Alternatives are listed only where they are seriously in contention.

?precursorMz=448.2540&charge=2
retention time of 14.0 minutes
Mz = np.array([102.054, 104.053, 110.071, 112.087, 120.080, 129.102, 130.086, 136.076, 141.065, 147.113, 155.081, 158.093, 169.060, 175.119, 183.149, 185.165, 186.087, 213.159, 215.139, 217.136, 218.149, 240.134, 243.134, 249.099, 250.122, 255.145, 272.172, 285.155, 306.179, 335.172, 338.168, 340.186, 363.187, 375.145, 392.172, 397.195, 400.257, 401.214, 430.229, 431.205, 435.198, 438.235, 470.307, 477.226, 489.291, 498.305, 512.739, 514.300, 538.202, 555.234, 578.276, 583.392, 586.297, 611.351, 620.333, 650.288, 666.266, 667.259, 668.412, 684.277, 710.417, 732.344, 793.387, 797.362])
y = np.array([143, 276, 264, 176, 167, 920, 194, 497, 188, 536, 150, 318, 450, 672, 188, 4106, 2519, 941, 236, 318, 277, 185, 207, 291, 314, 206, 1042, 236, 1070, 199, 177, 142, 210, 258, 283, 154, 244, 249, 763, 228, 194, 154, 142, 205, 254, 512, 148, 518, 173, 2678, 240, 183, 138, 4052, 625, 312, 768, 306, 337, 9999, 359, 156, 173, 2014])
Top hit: ANVPIEPR
Match confidence: 99%
Monoisotopic mass: 894.4923 Da | Bond coverage: 6 of 7 | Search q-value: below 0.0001 | Protein: Valine--tRNA ligase (valS, B2UMS7) | Residues: 350-357 | Precursor neutral mass: 894.493 Da | Order not shown by the fragments: A1-N2
Ion assignments:
- 175.119: y1+ +R
- 272.172: y2+ +P
- 401.214: y3+ +E
- 514.300: y4+ +I
- 611.351: y5+ +P
- 306.179: y5++
- 710.417: y6+ +V
- 186.087: b2+ +AN
- 285.155: b3+ +V
- 255.145: y2-NH3+
- 169.060: b2-NH3+
- 158.093: a2+
- 340.186: internal PIE
- 102.054: immonium E
- 112.087: immonium R-NH3
Further peaks fit a co-eluting peptide: VIEYNCR, charge 2, m/z 448.72; its peaks: b2+ 213.159, y3+ 392.172, y4+ 555.234, y5+ 684.277, y6+ 797.362

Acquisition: Sampled organism(s): Akkermansia muciniphila ATCC BAA-835. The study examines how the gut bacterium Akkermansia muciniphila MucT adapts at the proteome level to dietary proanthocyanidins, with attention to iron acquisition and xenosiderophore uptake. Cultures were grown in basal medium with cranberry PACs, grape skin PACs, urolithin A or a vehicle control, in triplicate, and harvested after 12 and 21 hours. Proteins were cut into peptides with trypsin. Data were collected with HCD fragmentation on Orbitrap Exploris 480.